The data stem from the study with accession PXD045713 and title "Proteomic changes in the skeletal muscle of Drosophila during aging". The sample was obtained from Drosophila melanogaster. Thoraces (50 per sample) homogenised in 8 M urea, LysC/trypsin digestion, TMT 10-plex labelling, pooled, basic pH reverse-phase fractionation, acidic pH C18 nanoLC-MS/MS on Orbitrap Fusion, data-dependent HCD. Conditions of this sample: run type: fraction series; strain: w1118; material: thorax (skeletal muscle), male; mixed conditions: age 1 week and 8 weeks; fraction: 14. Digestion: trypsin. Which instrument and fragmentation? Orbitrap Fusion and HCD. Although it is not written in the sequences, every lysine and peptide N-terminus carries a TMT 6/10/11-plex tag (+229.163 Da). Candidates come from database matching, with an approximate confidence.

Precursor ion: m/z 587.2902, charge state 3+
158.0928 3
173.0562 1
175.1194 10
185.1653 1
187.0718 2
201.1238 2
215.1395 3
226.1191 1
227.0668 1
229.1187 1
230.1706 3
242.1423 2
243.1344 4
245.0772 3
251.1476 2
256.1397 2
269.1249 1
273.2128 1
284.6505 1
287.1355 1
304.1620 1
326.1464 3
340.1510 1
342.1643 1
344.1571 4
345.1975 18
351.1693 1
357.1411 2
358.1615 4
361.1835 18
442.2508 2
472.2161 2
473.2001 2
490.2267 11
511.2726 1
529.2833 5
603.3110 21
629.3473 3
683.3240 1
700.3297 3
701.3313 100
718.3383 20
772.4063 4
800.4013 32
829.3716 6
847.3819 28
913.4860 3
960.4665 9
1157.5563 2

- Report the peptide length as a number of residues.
  Number of residues: 14.

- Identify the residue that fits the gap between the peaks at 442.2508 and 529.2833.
  Taking the difference yields 87.0325, in agreement with serine (S), residue mass 87.0320.

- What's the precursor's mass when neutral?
  Subtract 1.00728 from the m/z and multiply the result by 3: 1758.849 Da.

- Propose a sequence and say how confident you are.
  DPSGDVIEDLEGER (0.99)

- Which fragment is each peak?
  y1-NH3 = 158.0928 | int. GD = 173.0562 | y1 = 175.1194 | int. EG = 187.0718 | int. DL-CO = 201.1238 | int. IE-CO = 215.1395 | int. ED-H2O = 227.0668 | int. DL = 229.1187 | cleaved tag = 230.1706 | int. IE = 243.1344 | int. ED = 245.0772 | y2-NH3 = 287.1355 | y2 = 304.1620 | int. IED-H2O = 340.1510 | y3-NH3 = 344.1571 | b1 = 345.1975 | int. PSGD = 357.1411 | int. IED = 358.1615 | y3 = 361.1835 | b2 = 442.2508 | y4-H2O = 472.2161 | y4-NH3 = 473.2001 | y4 = 490.2267 | b3-H2O = 511.2726 | b3 = 529.2833 | y5 = 603.3110 | b5-H2O = 683.3240 | y6-H2O = 700.3297 | b5 = 701.3313 | y6 = 718.3383 | a6 = 772.4063 | b6 = 800.4013 | y7-H2O = 829.3716 | y7 = 847.3819 | b7 = 913.4860 | y8 = 960.4665 | b9 = 1157.5563